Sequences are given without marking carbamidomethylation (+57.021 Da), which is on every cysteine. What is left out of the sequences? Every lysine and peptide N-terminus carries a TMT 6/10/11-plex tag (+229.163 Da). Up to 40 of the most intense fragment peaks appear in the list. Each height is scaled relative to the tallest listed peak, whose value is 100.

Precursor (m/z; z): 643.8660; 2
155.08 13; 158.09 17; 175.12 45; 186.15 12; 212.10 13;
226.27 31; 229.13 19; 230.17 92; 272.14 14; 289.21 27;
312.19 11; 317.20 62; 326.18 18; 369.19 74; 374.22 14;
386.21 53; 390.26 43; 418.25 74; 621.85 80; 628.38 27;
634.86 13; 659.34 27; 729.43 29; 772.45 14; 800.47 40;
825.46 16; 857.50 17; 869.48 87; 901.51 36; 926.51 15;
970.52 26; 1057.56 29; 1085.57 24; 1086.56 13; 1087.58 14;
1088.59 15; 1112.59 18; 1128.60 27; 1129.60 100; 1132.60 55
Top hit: STPLTATPGGR, 99%
Chemical formula: C52[13C]4H96N15[15N]O18
Error: -1.4 ppm
Matched intensity: 61%
Bond coverage: 7 of 10
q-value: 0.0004
Source protein: Vesicle transport through interaction with t-SNAREs homolog 1B (VTI1B, Q9UEU0)
Organism: Homo sapiens
Interpreted peaks:
155.08 13 (internal PG); 158.09 17 (y1-NH3); 175.12 45 (y1); 186.15 12 (unassigned); 212.10 13 (internal PGG);
226.27 31 (unassigned); 229.13 19 (unassigned); 230.17 92 (cleaved tag); 272.14 14 (y3-NH3); 289.21 27 (a1);
312.19 11 (internal TPL); 317.20 62 (b1); 326.18 18 (unassigned); 369.19 74 (y4-NH3); 374.22 14 (unassigned);
386.21 53 (y4); 390.26 43 (a2); 418.25 74 (b2); 621.85 80 (unassigned); 628.38 27 (b4);
634.86 13 (parent-H2O++); 659.34 27 (y7); 729.43 29 (b5); 772.45 14 (unassigned); 800.47 40 (b6);
825.46 16 (unassigned); 857.50 17 (unassigned); 869.48 87 (y9); 901.51 36 (b7); 926.51 15 (unassigned);
970.52 26 (y10); 1057.56 29 (unassigned); 1085.57 24 (unassigned); 1086.56 13 (unassigned); 1087.58 14 (unassigned);
1088.59 15 (unassigned); 1112.59 18 (unassigned); 1128.60 27 (unassigned); 1129.60 100 (unassigned); 1132.60 55 (unassigned)

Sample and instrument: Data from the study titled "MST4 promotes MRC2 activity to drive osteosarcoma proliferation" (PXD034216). The biological material was derived from Homo sapiens. The sample: strain: SaOS-2; material: osteosarcoma cells; tmt mix: MST4 overexpression and empty vector control, three replicates each. Protease used: trypsin. Instrument: Orbitrap Fusion, HCD.